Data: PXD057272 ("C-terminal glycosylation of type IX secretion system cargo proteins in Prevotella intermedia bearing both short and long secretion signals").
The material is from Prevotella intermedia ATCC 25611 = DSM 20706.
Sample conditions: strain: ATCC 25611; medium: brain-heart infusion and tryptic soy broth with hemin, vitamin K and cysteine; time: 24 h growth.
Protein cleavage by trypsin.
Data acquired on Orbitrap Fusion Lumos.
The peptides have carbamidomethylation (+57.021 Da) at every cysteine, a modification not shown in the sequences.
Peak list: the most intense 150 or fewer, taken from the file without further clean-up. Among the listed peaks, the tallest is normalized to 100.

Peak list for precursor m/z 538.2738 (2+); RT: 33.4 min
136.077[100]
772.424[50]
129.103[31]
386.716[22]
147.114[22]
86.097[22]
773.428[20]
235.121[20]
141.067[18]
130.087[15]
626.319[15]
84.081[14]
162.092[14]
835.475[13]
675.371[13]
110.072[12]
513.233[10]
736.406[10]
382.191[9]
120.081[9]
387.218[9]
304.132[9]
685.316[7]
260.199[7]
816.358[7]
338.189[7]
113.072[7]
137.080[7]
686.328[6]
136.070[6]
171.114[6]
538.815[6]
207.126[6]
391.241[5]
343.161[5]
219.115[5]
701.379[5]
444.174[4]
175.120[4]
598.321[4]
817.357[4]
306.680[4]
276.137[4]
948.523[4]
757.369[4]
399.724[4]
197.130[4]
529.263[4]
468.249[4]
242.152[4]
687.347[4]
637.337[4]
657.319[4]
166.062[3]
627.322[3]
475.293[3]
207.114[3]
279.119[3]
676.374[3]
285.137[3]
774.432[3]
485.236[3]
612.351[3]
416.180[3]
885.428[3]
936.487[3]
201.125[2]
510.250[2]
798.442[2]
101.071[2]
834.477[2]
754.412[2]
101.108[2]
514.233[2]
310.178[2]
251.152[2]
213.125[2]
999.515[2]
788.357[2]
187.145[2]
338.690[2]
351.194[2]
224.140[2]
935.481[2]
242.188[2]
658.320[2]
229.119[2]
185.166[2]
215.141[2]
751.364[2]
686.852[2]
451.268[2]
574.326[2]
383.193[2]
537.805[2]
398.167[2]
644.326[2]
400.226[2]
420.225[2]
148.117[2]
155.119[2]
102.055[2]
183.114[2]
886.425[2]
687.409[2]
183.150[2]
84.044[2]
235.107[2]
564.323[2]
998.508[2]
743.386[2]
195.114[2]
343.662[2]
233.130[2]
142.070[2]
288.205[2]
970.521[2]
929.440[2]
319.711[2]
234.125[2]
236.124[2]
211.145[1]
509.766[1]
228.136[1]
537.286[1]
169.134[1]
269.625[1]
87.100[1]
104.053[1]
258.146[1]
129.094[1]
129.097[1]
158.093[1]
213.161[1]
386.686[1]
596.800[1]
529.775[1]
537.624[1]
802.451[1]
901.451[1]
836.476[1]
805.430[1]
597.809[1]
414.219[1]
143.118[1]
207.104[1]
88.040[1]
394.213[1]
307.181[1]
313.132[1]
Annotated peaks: 136.077: imm(Y), 772.424: y6, 129.103: y1-H2O, 386.716: y6 2+, 147.114: y1, 86.097: imm(L/I), 773.428: y6 iso1, 235.121: PH internal, 141.067: b2, 130.087: y1-NH3, 626.319: PHFML internal, 84.081: imm(K-NH3), 675.371: y5, 110.072: imm(H), 513.233: PHFM internal, 382.191: PHF internal, 120.081: imm(F), 387.218: y6 2+ iso1, 304.132: b3, 685.316: b6, 260.199: y2, 816.358: b7, 338.189: y5 2+, 113.072: a2, 137.080: imm(Y) iso1, 207.126: PH-CO internal, 391.241: y3, 343.161: b6 2+, 817.357: b7 iso1, 276.137: a3, 529.263: HFML internal, 468.249: y7 2+, 657.319: a6, 627.322: PHFML internal iso1, 279.119: FM internal, 676.374: y5 iso1, 285.137: HF internal, 774.432: y6 iso2, 416.180: HFM internal, 101.108: imm(K), 514.233: PHFM internal iso1, 788.357: a7, 338.690: y5 2+ iso1, 935.481: y7, 242.188: y2-H2O, 658.320: a6 iso1, 383.193: PHF internal iso1, 148.117: y1 iso1, 84.044: b1, 343.662: b6 2+ iso1, 142.070: b2 iso1, 929.440: b8, 236.124: PH internal iso1, 269.625: b5 2+, 87.100: imm(L/I) iso1, 104.053: imm(M), 901.451: a8
Plausible peptides:
1. [Delta:H(2)C(2)]-GGYPHFMLK 85%
2. something unlisted 15%
Theoretical neutral mass: 1074.5321 Da
Precursor mass error: +0.9 ppm
Matched intensity: 69%
Protein: Glutamine--fructose-6-phosphate aminotransferase [isomerizing] (glmS, A0A1P8JKJ2)
Protein positions: 252-260